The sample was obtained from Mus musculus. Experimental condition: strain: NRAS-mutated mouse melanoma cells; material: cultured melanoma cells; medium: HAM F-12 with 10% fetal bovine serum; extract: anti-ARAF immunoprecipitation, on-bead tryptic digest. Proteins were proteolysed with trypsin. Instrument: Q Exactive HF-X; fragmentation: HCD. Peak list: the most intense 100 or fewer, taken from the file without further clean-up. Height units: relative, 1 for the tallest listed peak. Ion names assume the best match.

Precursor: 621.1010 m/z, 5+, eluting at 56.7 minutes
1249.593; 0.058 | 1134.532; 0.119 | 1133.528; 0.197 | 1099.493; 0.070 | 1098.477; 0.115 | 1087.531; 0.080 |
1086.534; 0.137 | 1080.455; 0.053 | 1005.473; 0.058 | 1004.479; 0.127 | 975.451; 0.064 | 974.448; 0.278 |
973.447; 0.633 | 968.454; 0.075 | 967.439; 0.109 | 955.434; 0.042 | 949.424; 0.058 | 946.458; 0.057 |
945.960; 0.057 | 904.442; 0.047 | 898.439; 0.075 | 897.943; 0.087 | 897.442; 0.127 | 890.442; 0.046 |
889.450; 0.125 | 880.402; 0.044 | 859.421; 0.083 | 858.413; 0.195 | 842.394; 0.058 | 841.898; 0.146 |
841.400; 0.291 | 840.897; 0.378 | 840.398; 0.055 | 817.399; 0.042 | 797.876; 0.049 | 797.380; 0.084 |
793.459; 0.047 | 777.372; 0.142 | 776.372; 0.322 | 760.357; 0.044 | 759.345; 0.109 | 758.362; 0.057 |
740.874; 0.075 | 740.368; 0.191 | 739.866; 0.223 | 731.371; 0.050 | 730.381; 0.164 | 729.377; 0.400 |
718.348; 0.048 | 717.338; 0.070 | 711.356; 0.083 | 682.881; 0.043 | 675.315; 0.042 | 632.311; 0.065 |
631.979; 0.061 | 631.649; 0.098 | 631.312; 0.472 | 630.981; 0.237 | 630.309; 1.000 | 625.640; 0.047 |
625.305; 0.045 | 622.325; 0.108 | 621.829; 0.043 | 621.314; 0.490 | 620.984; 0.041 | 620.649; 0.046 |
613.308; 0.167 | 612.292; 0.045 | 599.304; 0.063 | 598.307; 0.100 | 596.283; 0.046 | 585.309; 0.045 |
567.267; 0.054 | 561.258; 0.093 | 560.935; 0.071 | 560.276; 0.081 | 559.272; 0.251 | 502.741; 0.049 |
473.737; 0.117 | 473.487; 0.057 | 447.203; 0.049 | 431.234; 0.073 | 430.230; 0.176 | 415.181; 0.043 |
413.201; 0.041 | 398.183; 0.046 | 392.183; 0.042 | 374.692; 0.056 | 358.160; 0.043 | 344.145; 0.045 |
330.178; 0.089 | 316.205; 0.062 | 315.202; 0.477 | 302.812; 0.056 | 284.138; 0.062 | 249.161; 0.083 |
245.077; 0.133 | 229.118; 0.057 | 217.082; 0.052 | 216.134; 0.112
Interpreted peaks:
y(10)++: 598.307
y(13)++ +GPE: 739.866
y(14)++ +D: 797.380
y(15)+++ +S: 560.935
y(16)++ +L: 897.442
y(17)++ +P: 945.960
y(17)+++: 630.981
b(6): 630.309
b(7) +S: 717.338
b(8) +Y: 880.402
b(9) +S: 967.439
b(10) +M: 1098.477
b(13)++ +LPL: 711.356
b(16)++ +SDG: 840.897
b(6)-H2O: 612.292
b(9)-H2O: 949.424
b(10)-H2O: 1080.455
b(19)-H2O++: 973.447
a(2): 216.134
internal-ES: 217.082
internal-PLSD: 413.201
y(17)+++ isotope: 631.312
y(17)+++ 2nd isotope: 631.649
y(17)+++ 3rd isotope: 631.979
b(7) isotope: 718.348
y(13)++ isotope: 740.368
y(13)++ 2nd isotope: 740.874
y(14)++ isotope: 797.876
b(16)++ isotope: 841.400
b(16)++ 2nd isotope: 841.898
b(16)++ 3rd isotope: 842.394
y(16)++ isotope: 897.943
y(16)++ 2nd isotope: 898.439
y(17)++ isotope: 946.458
Top hit: KDGESLSYSMLPLSDGPEGSHNRPQMIR, fairly high, 90%
Mods: none; Molecular formula: C130H209N39O45S2; Share of listed intensity explained: 44%; Cleavages seen: 12 of 27; Taxon: Mus musculus; Order taken from the database: K1-L6, P17-E18, G19-R28
Likely co-fragmented peptide: SKNPWYIDEVAEDPAK, charge 3, m/z 621.30; its peaks: y(3) 315.202, b(3) 330.178, y(4) 430.230, y(5) 559.272, b(5) 613.308, y(7) 729.377, b(6) 776.372, b(7) 889.450, b(8) 1004.479, y(10) 1086.534, b(9) 1133.528, y(11) 1249.593